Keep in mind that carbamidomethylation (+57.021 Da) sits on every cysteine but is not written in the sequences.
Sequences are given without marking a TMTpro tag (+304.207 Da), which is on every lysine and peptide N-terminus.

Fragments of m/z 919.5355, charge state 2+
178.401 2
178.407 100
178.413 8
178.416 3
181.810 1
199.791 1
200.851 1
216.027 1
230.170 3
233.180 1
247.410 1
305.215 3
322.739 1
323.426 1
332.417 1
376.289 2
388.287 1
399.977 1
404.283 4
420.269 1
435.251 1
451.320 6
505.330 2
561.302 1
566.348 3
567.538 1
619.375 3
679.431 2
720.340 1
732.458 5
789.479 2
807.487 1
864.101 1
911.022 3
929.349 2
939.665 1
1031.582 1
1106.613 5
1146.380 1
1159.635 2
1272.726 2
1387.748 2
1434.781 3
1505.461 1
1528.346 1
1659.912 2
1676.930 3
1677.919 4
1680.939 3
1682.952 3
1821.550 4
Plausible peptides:
1. VTNIGNQQIDK - near certain
Mods: only the fixed ones
Calculated monoisotopic mass: 1837.0555 Da
Intensity explained: 25%
Bond coverage: 9 of 10
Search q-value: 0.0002
From protein: SCY1-like protein 2 (SCYL2, Q6P3W7)
Peak assignments:
y1	451.320
b4	732.458
y7	1106.613
b1	404.283
precursor-NH3²⁺	911.022
b3	619.375
y2	566.348
y10	1434.781
tag ion	305.215
b8	1159.635
b10	1387.748
b2	505.330
y3	679.431
b5	789.479
a1	376.289
b9	1272.726
b7	1031.582
y4	807.487

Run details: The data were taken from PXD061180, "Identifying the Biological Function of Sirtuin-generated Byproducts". Species of origin: Homo sapiens. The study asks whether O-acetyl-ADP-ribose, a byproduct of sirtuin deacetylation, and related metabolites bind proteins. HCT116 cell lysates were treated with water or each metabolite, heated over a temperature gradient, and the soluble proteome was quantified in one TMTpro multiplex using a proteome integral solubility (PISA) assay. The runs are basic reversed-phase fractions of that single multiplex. Conditions of this sample: strain: HCT116; material: cell lysate; extract: soluble fraction after 48-58 °C heat gradient; multiplexed treatments: water control, O-acetyl-ADP-ribose, ADP-ribose, nicotinamide, NAD, AMP (1 mM each). Cleaved with trypsin. Mass spectrometer: Orbitrap Fusion Lumos. Fragmentation method: HCD.